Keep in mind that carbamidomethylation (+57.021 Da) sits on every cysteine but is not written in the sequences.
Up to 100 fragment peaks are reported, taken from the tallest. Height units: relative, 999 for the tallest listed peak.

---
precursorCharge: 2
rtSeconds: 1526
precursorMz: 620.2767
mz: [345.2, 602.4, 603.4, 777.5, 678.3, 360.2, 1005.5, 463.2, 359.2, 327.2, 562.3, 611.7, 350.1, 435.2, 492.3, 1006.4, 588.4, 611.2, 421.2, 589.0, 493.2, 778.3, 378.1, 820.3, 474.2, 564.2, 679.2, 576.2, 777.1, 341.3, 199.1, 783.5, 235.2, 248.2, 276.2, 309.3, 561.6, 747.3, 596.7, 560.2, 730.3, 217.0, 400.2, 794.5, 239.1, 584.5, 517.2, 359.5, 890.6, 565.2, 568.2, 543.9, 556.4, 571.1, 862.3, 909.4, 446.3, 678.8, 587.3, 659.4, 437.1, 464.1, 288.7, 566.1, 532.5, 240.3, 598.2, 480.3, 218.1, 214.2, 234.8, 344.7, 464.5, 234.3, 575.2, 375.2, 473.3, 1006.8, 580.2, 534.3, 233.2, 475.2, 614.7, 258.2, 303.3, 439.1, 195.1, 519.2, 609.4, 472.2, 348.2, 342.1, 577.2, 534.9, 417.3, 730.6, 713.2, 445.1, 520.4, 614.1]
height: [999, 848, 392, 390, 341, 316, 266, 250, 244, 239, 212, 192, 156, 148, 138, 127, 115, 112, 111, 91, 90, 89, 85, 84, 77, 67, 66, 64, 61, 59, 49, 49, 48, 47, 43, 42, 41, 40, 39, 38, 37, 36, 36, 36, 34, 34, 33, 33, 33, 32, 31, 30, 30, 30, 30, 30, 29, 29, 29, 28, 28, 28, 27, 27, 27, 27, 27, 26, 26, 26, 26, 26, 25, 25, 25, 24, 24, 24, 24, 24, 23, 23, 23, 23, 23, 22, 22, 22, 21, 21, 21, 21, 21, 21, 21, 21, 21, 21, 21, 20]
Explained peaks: 378.1 y4+, 493.2 y5+, 564.2 y6+, 678.3 y7+, 777.5 y8+, 1005.5 y10+, 350.1 b3+, 463.2 b4+, 562.3 b5+, 747.3 b7+, 1006.4 b10+, 360.2 y4-H2O+, 445.1 b4-H2O+, 730.3 b7-NH3+, 435.2 a4+, 534.3 a5+, 611.2 precursor-H2O++, 464.1 b4+ 13C, 565.2 y6+ 13C, 778.3 y8+ 13C
Call: SM(+15.99)DIVNADGSSK
Probability: 0.99
Mods: oxidation on M2
Elemental formula: C48H82N14O22S
Calculated mass: 1238.5449 Da
Error: -4.9 ppm
Explained intensity: 33%
Bond coverage: 8 of 11
Source protein: Succinate dehydrogenase [ubiquinone] cytochrome b small subunit (AB1Y20_009738, A0AB34K567)
Stretches of unproven order: S1-M2, G9-S10, S11-K12

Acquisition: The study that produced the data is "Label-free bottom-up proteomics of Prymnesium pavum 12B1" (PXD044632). The sample under study is from Prymnesium parvum. Recorded for this sample: strain: 12B1; material: lyophilized cell pellet; extract: tryptic peptides (urea/SDS lysate). The protease used was trypsin. Mass spectrometer: Orbitrap Fusion. Fragmentation method: CID. Low-resolution MS/MS; allow 0.5 m/z on fragment masses.